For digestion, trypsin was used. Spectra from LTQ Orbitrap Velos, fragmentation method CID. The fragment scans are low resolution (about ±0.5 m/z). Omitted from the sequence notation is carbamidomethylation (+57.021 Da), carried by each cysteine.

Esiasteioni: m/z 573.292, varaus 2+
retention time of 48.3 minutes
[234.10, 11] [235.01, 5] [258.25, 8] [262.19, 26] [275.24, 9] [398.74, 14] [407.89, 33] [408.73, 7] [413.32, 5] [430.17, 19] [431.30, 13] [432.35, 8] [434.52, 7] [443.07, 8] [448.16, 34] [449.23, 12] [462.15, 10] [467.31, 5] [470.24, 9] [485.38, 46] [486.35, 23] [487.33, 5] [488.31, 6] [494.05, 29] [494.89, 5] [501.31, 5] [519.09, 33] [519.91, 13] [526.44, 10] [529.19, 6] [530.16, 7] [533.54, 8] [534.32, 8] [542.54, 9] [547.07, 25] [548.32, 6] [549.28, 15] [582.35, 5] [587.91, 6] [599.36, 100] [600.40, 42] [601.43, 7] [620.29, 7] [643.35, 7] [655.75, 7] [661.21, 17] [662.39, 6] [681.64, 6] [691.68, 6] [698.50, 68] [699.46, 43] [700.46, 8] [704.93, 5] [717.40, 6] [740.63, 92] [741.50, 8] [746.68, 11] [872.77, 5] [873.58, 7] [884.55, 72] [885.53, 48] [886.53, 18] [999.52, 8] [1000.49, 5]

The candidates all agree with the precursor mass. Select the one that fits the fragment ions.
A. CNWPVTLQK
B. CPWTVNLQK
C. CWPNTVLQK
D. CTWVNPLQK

The answer is D. How many b and y ions does each candidate match? 3 for A, 4 for B, 4 for C and 11 for D.

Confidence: confident
Assigned peaks:
234.10 → a2
258.25 → y2-17
262.19 → b2
275.24 → y2
430.17 → b3-18
443.07 → y7(2+)
448.16 → b3
449.23 → b3+i
467.31 → y4-18
485.38 → y4
529.19 → b4-18
547.07 → b4
582.35 → y5-17
599.36 → y5
600.40 → y5+i
643.35 → b5-18
661.21 → b5
662.39 → b5+i
698.50 → y6
884.55 → y7
885.53 → y7+i
999.52 → b8
1000.49 → b8+i